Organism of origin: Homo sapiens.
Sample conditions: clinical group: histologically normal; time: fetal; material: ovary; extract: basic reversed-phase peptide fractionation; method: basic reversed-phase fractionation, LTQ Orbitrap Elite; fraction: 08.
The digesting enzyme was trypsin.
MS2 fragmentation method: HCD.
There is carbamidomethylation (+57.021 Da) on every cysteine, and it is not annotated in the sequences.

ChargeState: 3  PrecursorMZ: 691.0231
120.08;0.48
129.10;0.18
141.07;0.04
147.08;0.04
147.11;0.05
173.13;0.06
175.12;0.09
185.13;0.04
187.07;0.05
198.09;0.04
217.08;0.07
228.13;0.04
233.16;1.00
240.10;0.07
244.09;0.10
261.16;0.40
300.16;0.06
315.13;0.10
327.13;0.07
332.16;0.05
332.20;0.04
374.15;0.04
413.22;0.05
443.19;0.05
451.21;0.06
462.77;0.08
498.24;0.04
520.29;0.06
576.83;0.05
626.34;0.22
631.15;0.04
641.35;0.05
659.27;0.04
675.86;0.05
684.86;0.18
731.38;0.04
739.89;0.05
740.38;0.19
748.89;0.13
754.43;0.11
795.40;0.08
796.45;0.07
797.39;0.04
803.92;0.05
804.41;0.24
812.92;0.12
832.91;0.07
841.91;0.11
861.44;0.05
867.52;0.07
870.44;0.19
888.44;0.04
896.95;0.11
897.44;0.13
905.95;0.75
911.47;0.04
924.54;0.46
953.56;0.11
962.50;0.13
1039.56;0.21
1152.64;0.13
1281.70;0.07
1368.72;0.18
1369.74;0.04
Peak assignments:
ion	m/z
y1+ +K	147.11
y3+ +HE	413.22
y5+ +GR	626.34
y6+ +K	754.43
y7+ +L	867.52
y8+ +G	924.54
y8++	462.77
y9+ +D	1039.56
y9++	520.29
y10+ +I	1152.64
y10++	576.83
y11+ +E	1281.70
y11++	641.35
y12+ +S	1368.72
y12++	684.86
y13++ +Q	748.89
y14++ +Q	812.92
y15++ +D	870.44
y16++ +A	905.95
y17++ +L	962.50
b2+ +FL	261.16
b3+ +A	332.20
y1-H2O+	129.10
y12-H2O++	675.86
y13-H2O++	739.89
y13-NH3++	740.38
y14-H2O++	803.92
y14-NH3++	804.41
y15-H2O++	861.44
y16-H2O++	896.95
y16-NH3++	897.44
a2+	233.16
int. LA	185.13
int. AD	187.07
int. SE	217.08
int. DQ	244.09
int. LAD	300.16
int. ADQ	315.13
int. ADQQ	443.19
immonium F	120.08
Proposed peptides:
  FLADQQSEIDGLKGRHEK 99%
Monoisotopic mass: 2070.0494 Da; Cleavages seen: 15 of 17; Protein match: Nucleoprotein TPR (TPR, P12270); Location: 28-45; Neutral mass: 2070.047 Da